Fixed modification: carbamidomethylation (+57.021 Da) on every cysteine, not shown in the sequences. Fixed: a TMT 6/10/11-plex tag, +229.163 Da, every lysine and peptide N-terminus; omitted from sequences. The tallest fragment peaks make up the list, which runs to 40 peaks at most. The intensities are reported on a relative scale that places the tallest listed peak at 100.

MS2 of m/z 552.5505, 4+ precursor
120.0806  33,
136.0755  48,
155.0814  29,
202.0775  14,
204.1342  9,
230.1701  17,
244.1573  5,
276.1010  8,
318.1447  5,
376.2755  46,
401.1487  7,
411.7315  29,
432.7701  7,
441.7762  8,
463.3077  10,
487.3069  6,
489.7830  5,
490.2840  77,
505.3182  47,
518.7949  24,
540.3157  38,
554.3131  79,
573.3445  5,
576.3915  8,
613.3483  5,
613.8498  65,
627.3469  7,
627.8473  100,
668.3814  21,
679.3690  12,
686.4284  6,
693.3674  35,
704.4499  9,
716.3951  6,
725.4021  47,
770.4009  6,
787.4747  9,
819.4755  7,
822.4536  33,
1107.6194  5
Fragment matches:
120.0806: imm. F
136.0755: imm. Y
155.0814: internal-PG
230.1701: cleaved tag
244.1573: y2-H2O++
318.1447: internal-PGY
376.2755: y1
411.7315: y5++
432.7701: b3++
487.3069: y2-H2O
490.2840: b4++
505.3182: y2
518.7949: b5++
554.3131: b6++
627.8473: b7++
668.3814: y3
693.3674: b8++
725.4021: y4
770.4009: b10++
822.4536: y5
1107.6194: b6
Rank 1: KNYN[+0.9840]GAFMPGYEK, 95%
Calculated mass: 2206.1701 Da; Mass error: +1.3 ppm; Intensity explained: 75%; Bonds covered: 10 of 12; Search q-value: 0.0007; Precursor neutral mass: 2206.173 Da

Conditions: Source species: Chryseobacterium sp. P567. Recorded for this sample: strain: WX1; material: cells; time: 24 h; medium: doxycycline degradation medium. The protease here was trypsin. Instrument and fragmentation method: Orbitrap Exploris 480, HCD.